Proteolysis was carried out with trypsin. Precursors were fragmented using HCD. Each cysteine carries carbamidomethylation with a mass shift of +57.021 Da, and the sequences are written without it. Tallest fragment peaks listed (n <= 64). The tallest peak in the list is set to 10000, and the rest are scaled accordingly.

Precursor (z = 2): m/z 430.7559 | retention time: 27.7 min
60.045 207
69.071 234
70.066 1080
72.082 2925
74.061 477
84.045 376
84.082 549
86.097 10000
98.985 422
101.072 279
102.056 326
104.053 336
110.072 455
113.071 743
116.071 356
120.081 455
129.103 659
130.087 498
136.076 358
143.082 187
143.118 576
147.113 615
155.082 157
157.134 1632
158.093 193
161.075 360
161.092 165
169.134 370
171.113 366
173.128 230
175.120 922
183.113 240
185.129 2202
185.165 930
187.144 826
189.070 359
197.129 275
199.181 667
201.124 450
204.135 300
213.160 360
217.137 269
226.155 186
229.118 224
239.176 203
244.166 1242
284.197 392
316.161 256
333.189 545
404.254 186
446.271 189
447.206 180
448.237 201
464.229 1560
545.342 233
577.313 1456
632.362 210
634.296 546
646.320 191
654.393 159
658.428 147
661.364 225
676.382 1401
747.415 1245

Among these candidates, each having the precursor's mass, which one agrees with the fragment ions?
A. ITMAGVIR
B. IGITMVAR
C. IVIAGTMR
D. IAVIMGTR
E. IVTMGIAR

Answer: D
The b and y ion matches total 2 for A, 5 for B, 4 for C, 8 for D and 3 for E.

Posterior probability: 99%
Interpreted peaks: imm(V) at 72.082; imm(T) at 74.061; imm(L/I) at 86.097; imm(M) at 104.053; int(AV-CO) at 143.118; a_2 at 157.134; y_1-NH3 at 158.093; int(MG-CO) at 161.075; int(AV) at 171.113; y_1 at 175.120; b_2 at 185.129; int(VI-CO) at 185.165; int(MG) at 189.070; int(VI) at 213.160; b_3 at 284.197; y_3-NH3 at 316.161; y_3 at 333.189; y_4-NH3 at 447.206; y_4 at 464.229; y_5 at 577.313; y_6 at 676.382; y_7 at 747.415